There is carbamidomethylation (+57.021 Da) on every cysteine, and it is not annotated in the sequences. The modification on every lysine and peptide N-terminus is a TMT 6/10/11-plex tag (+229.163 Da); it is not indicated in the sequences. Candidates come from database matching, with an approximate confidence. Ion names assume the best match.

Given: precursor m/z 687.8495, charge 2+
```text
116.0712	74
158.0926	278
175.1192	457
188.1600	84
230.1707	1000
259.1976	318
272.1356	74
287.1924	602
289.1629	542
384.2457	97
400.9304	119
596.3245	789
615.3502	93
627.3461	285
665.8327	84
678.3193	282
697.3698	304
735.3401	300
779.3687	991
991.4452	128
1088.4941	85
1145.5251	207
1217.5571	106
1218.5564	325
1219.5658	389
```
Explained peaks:
- y1 +R, 175.1192
- y3 +GG, 289.1629
- y6 +PYE, 678.3193
- y7 +T, 779.3687
- y9 +PD, 991.4452
- y10 +P, 1088.4941
- b1 +G, 287.1924
- b2 +P, 384.2457
- b4 +PD, 596.3245
- b5 +T, 697.3698
- y1-NH3, 158.0926
- y3-NH3, 272.1356
- a1, 259.1976
- whole tag, 230.1707
Ranked matches:
  GPPDTPYEGGR	99%
Modified residues: only the fixed ones
Formula: C57[13C]4H92N15[15N]O20
Calculated mass: 1373.6778 Da
Bonds covered: 6 of 10
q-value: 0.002
Protein match: Ubiquitin-conjugating enzyme E2 K (Ube2k, P61087)
Position in protein: 45-55
Taxon: Mus musculus
Stretches of unproven order: P3-D4, P6-E8

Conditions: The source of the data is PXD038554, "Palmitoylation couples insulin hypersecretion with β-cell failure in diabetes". Sample organism: Mus musculus. The proteins were cleaved with trypsin. Recorded on Q Exactive HF.